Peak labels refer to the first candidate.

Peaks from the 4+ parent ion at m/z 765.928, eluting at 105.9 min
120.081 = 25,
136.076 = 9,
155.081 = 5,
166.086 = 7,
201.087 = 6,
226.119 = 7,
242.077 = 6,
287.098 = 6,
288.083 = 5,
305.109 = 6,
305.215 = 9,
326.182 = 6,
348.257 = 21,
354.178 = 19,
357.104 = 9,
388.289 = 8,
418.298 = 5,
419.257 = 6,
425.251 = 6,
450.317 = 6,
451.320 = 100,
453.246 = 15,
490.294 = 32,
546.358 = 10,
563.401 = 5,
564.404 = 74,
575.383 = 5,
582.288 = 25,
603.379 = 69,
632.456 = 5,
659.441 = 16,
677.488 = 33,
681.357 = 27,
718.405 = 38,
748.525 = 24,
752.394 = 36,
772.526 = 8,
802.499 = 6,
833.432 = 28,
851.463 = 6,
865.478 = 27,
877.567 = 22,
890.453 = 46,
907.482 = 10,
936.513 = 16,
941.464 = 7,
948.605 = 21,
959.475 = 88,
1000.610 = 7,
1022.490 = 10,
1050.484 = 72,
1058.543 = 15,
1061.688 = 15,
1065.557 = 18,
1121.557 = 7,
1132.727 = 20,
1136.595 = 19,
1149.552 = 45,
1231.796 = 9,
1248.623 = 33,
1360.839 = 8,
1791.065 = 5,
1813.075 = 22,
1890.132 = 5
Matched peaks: 155.081 internal PG; 201.087 internal AE; 226.119 internal PGA; 288.083 internal DDG; 305.215 cleaved tag; 354.178 internal PGAGA; 419.257 b1; 451.320 y1; 453.246 internal PGAGAV; 490.294 b2; 564.404 y2; 575.383 a3; 603.379 b3; 677.488 y3; 718.405 b4; 748.525 y4; 833.432 b5; 877.567 y5; 890.453 b6; 948.605 y6; 1022.490 a7; 1050.484 b7; 1061.688 y7; 1121.557 a8; 1132.727 y8; 1149.552 b8; 1231.796 y9; 1248.623 b9; 1360.839 y10; 1813.075 y16
Candidate: [+304.2071]-NAIDDGC[+57.0215]VVPGAGAVEVALAEALIK[+304.2071]
Confidence: 0.99
Calculated monoisotopic mass: 3059.6822 Da; Cleavages seen: 19 of 24; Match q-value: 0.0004; From protein: T-complex protein 1 subunit zeta (Cct6a, F7ELS2); Residues: 432-456; Taxon: Rattus norvegicus; Observed mass: 3059.683 Da

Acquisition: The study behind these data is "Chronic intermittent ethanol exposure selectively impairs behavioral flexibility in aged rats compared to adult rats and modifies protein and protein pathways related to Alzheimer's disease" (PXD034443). Sample source (organism): Rattus norvegicus. Sample conditions: material: hippocampus; time: aged (70 weeks old at start); tmt mix: ethanol gavage and water gavage rats; fraction: 1. The digest was prepared with trypsin. The measurements were made on Q Exactive HF.